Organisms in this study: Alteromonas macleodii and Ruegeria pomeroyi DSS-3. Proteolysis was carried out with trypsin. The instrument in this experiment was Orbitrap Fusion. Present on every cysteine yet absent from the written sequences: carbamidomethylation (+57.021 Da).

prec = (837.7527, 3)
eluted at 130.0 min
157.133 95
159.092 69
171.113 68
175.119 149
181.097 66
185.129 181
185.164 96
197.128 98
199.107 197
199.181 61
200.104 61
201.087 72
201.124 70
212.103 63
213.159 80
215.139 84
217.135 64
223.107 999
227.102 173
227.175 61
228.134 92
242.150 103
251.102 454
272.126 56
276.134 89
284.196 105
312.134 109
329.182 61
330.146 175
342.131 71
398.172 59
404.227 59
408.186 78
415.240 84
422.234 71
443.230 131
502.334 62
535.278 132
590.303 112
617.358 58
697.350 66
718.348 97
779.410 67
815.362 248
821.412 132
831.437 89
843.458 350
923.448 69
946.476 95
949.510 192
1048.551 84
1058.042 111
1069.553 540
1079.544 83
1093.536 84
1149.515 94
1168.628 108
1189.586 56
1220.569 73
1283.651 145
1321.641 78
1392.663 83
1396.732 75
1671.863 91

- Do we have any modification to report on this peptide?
  No modification to report.

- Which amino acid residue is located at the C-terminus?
  Lysine, written K.

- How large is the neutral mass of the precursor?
  The calculation (m/z − 1.00728) × 3 returns 2510.236 Da.

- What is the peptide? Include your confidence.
  SYFPTMIFQIDVPEPEDLNKK 99%

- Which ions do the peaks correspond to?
  502.334 = y4 | 617.358 = y5 | 843.458 = y7 | 422.234 = y7++ | 1069.553 = y9 | 535.278 = y9++ | 1168.628 = y10 | 1283.651 = y11 | 1396.732 = y12 | 1671.863 = y14 | 251.102 = b2 | 398.172 = b3 | 1048.551 = y18-H2O++ | 223.107 = a2 | 330.146 = internal-PTM | 342.131 = internal-PED | 443.230 = internal-PTMI | 590.303 = internal-PTMIF | 697.350 = internal-PEDLNK